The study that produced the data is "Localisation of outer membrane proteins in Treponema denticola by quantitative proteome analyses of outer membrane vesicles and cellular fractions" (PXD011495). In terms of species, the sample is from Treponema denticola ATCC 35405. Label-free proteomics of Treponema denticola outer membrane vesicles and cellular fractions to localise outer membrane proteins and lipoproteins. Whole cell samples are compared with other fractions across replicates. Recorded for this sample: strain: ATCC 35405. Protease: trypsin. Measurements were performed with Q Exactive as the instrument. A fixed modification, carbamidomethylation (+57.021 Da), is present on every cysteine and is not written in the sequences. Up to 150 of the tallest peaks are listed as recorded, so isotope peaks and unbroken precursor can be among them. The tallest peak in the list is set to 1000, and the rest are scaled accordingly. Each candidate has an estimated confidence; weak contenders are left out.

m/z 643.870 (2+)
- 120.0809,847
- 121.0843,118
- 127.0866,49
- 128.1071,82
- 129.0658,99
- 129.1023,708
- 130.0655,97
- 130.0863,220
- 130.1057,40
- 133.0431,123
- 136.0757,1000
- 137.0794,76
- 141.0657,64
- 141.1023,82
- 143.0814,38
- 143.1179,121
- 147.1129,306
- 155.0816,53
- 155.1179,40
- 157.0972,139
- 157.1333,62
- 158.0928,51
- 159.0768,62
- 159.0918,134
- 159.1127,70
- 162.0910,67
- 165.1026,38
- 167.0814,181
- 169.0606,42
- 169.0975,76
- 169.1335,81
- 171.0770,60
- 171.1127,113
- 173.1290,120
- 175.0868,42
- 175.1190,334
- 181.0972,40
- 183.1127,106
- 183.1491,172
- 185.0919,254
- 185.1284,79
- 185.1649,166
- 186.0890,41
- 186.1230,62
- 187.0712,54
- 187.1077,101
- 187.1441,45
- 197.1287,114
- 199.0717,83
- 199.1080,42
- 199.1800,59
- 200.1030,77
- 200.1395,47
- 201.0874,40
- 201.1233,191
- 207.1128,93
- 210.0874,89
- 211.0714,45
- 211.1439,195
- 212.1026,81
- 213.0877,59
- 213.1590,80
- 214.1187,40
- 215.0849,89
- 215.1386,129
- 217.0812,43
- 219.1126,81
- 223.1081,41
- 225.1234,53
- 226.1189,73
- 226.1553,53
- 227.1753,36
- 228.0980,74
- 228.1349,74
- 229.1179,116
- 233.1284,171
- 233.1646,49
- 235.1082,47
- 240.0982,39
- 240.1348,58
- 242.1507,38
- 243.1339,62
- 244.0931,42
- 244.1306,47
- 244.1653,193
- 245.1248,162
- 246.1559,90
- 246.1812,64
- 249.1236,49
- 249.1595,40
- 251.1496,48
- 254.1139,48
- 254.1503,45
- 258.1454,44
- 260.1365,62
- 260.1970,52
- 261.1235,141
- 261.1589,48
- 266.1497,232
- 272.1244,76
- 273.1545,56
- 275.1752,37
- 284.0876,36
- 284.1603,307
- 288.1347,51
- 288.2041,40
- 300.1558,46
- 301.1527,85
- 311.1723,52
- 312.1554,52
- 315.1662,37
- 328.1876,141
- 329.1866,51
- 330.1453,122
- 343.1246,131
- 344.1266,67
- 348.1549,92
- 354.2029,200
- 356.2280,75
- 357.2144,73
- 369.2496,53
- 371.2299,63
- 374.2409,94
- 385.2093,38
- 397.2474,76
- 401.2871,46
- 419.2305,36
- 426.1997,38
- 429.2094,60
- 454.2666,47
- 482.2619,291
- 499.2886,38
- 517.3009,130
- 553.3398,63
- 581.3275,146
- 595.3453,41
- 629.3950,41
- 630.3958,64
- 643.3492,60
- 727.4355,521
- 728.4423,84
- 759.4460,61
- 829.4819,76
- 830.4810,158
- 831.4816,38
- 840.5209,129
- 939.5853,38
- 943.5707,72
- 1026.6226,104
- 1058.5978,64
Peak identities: [(147.1129, "y1+ +K"), (246.1812, "y2+ +V"), (374.2409, "y3+ +Q"), (517.3009, "y4+ +E(me)"), (727.4355, "y6+ +PL"), (840.5209, "y7+ +L"), (939.5853, "y8+ +V"), (1026.6226, "y9+ +S"), (261.1235, "b2+ +YP"), (348.1549, "b3+ +S"), (129.1023, "y1-H2O+"), (130.0863, "y1-NH3+"), (356.2280, "y3-H2O+"), (357.2144, "y3-NH3+"), (499.2886, "y4-H2O+"), (553.3398, "y10-H2O++"), (330.1453, "b3-H2O+"), (429.2094, "b4-H2O+"), (233.1284, "a2+"), (266.1497, "PSV-H2O internal"), (284.1603, "PSV internal"), (354.2029, "PLE(me) internal"), (385.2093, "LE(me)Q internal"), (397.2474, "PSVL internal"), (482.2619, "PLE(me)Q internal"), (581.3275, "PLE(me)QV internal"), (136.0757, "immonium Y"), (130.1057, "y1-H2O+ iso1"), (137.0794, "immonium Y iso1"), (728.4423, "y6+ iso1")]
Proposed sequence: YPSVLPLE(me)QVK [90%]
Modified residues: methylation on E8
Formula: C61H99N13O17
Calculated mass: 1285.7282 Da
Explained intensity: 36%
Bonds covered: 8 of 10
Protein match: V-type ATP synthase alpha chain (atpA, Q73M28)
Protein's organism: Treponema denticola
Precursor neutral mass: 1285.725 Da